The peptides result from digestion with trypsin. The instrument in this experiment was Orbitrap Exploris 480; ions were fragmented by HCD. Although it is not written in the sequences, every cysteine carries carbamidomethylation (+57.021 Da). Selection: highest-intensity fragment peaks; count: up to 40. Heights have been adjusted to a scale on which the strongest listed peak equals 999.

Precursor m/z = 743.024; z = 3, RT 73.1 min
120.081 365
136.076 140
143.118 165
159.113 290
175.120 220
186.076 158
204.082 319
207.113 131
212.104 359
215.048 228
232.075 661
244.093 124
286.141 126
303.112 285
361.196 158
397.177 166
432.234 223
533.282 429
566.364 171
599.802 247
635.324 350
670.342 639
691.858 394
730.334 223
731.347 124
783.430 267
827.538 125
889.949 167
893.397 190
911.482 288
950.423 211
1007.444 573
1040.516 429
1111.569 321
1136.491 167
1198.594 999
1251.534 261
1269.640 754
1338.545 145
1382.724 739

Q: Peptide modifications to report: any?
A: Modifications to report: none.

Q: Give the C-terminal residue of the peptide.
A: Arginine, written R.

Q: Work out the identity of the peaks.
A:
m/z 175.120: y1
m/z 204.082: a2
m/z 232.075: b2
m/z 244.093: int(QD)
m/z 286.141: int(DGI)
m/z 303.112: b3
m/z 361.196: y2
m/z 432.234: y3
m/z 533.282: y4
m/z 599.802: y10++
m/z 635.324: y11++
m/z 670.342: y5
m/z 691.858: y12++
m/z 783.430: y6
m/z 889.949: y16-NH3++
m/z 911.482: y7
m/z 1040.516: y8
m/z 1111.569: y9
m/z 1198.594: y10
m/z 1269.640: y11
m/z 1382.724: y12

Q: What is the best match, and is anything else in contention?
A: ACAEQDGILASAEQLHTAWR (prob. 99%)

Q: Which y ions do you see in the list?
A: y1, y2, y3, y4, y5, y6, y7, y8, y9, y10, y11 and y12.